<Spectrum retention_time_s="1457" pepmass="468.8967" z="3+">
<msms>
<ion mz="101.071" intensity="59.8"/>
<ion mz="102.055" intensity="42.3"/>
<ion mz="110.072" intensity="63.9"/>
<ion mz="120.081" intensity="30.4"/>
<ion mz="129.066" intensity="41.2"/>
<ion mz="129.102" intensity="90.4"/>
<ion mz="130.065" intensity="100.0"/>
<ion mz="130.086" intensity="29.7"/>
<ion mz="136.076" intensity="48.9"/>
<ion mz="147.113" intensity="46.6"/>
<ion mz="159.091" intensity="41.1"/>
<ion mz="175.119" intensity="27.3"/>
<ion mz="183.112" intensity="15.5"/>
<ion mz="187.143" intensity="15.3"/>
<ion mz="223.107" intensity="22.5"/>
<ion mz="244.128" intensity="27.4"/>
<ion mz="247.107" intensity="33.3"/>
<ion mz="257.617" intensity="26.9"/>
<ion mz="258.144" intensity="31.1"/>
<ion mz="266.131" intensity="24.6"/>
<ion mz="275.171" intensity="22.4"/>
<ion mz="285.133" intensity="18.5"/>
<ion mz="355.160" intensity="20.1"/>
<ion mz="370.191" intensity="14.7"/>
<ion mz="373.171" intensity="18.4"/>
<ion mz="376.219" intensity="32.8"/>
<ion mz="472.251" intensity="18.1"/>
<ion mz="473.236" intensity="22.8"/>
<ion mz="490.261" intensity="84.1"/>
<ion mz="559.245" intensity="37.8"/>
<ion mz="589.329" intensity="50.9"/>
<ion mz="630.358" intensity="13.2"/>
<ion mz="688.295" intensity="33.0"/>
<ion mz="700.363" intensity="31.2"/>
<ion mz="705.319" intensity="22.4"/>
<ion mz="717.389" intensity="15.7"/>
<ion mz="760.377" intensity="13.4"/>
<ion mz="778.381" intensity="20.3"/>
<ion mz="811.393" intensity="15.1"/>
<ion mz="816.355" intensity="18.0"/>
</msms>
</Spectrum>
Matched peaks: 147.113 -> y1 +K | 275.171 -> y2 +Q | 376.219 -> y3 +T | 490.261 -> y4 +N | 589.329 -> y5 +V | 717.389 -> y6 +Q | 244.128 -> b2 +KD | 373.171 -> b3 +E | 559.245 -> b4 +W | 688.295 -> b5 +E | 816.355 -> b6 +Q | 129.102 -> y1-H2O | 130.086 -> y1-NH3 | 258.144 -> y2-NH3 | 472.251 -> y4-H2O | 473.236 -> y4-NH3 | 700.363 -> y6-NH3 | 355.160 -> b3-H2O | 101.071 -> Imm-Q | 102.055 -> Imm-E | 159.091 -> Imm-W
Peptide: KDEWEQVNTQK, 99%
Modifications: none
Formula: C60H93N17O22
Calculated monoisotopic mass: 1403.6681 Da
Precursor mass error: +0.1 ppm
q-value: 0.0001
Neutral mass: 1403.668 Da

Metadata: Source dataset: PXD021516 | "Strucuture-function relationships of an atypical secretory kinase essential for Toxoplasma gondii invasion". The analysed material came from Toxoplasma gondii GT1. Digestion: trypsin. The peptides were measured on Q Exactive Plus.